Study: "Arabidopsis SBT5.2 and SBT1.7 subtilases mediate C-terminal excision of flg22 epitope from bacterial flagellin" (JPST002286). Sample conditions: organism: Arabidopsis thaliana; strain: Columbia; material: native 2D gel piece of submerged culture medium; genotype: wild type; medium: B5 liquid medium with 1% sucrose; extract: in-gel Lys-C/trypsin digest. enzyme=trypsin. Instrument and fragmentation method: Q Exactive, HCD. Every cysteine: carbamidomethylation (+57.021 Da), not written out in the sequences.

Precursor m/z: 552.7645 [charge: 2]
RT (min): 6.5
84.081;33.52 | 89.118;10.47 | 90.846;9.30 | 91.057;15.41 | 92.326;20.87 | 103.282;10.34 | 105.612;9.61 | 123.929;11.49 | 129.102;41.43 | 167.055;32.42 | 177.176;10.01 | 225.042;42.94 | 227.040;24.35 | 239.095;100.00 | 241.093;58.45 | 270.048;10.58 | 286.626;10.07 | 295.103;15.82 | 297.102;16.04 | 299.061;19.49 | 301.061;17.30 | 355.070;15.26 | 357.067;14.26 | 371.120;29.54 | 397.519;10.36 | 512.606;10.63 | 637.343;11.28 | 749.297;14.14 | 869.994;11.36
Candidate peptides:
- KINGGECNGR (low)
Explained peaks: 749.297 y7, 84.081 imm. K-NH3